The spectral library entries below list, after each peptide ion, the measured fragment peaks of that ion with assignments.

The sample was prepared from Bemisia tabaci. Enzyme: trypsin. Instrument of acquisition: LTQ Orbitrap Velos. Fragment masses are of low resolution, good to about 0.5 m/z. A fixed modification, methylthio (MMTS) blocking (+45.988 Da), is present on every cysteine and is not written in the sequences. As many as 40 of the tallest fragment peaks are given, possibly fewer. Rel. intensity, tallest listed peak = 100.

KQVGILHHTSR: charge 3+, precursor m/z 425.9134
129.1, int 13 <b2^2+>
250.8, int 17 <y4^2+ or y6^3+>
304.0, int 17
319.7, int 14
325.9, int 11
363.5, int 14
368.6, int 30
388.9, int 14 <b7^2+>
389.8, int 25
390.6, int 13
393.9, int 11
395.2, int 11 <b4-18>
407.3, int 14
408.2, int 22
409.1, int 12
414.5, int 68
416.7, int 76
417.7, int 69
420.3, int 23 <precursor-18^3+>
450.6, int 15
460.7, int 20 <y8^2+>
461.5, int 16
462.2, int 10
477.5, int 13
500.3, int 29 <y4>
501.4, int 16
502.5, int 15
505.6, int 29
510.5, int 63 <y9^2+>
533.2, int 12
556.6, int 12
565.5, int 100 <y10-18^2+>
566.3, int 30
574.4, int 69 <y10^2+>
632.3, int 18
637.3, int 11 <y5>
662.3, int 19
663.3, int 11
678.3, int 10
723.3, int 15
Confidence: almost certain